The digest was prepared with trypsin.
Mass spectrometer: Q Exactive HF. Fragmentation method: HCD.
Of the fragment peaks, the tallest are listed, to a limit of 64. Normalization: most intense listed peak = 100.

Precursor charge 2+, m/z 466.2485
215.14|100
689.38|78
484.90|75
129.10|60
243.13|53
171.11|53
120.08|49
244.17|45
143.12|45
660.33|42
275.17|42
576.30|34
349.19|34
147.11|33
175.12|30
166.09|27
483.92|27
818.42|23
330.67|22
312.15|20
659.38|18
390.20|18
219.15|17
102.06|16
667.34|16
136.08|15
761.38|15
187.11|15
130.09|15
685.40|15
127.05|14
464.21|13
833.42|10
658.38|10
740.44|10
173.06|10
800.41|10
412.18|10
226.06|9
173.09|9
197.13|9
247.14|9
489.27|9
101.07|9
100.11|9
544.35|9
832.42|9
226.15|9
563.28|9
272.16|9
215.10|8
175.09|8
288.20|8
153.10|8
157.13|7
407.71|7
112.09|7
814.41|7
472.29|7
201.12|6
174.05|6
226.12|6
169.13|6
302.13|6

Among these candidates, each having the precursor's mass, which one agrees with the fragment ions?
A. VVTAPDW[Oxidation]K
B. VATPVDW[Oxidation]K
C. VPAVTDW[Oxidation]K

It is B, VATPVDW[Oxidation]K. Looking at matched b and y ions, we get 4 for A, 10 for B and 5 for C.

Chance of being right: 0.90
Ions assigned:
- y1, 147.11
- y2, 349.19
- y3, 464.21
- y4, 563.28
- y5, 660.33
- y5²⁺, 330.67
- y6, 761.38
- y7, 832.42
- b2, 171.11
- b3, 272.16
- y1-H2O, 129.10
- y1-NH3, 130.09
- y7-H2O, 814.41
- y7-H2O²⁺, 407.71
- b2-H2O, 153.10
- a2, 143.12
- a3, 244.17
- PVD internal, 312.15